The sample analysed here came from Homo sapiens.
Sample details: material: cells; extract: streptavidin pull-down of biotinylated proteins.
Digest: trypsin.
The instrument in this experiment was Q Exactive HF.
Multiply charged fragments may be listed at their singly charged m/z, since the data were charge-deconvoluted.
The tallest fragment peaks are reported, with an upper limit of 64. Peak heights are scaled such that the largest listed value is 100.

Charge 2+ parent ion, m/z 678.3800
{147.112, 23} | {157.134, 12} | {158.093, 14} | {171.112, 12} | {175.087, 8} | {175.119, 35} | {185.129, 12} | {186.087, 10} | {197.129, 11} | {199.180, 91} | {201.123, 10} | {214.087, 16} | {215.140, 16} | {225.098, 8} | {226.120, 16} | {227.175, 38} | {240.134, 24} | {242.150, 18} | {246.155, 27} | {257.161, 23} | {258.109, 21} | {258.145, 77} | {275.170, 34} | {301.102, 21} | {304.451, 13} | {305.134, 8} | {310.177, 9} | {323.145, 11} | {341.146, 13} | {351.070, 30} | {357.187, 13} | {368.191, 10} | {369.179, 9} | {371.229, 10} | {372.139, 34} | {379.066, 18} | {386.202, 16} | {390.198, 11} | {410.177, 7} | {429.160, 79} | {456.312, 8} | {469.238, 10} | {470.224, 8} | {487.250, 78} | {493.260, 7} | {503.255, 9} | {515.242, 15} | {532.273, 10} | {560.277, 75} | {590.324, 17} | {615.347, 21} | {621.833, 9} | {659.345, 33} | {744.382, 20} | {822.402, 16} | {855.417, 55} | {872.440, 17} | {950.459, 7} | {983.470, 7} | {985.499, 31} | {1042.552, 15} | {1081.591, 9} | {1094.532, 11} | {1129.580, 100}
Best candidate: LLSGLQEKPDQK
Conf.: very high, 99%
Other candidates: none found
Monoisotopic mass: 1354.7456 Da | Precursor mass error: -0.1 ppm | Cleavages seen: 11 of 11 | Protein: Symplekin (SYMPK, Q92797) | Protein positions: 649-660 | Precursor neutral mass: 1354.745 Da
What each peak is:
y1: 147.112
y2: 275.170
y3: 390.198
y4: 487.250
y5: 615.347
y6: 744.382
y7: 872.440
y8²⁺: 493.260
y9: 1042.552
y10: 1129.580
y11²⁺: 621.833
b2: 227.175
b4: 371.229
b10: 1081.591
y2-H2O: 257.161
y2-NH3: 258.145
y4-H2O: 469.238
y4-NH3: 470.224
y7-NH3: 855.417
a2: 199.180
int GL: 171.112
int LS: 201.123
int LQ: 242.150
int QE: 258.109
int PDQ: 341.146
int QEK-H2O: 368.191
int QEK: 386.202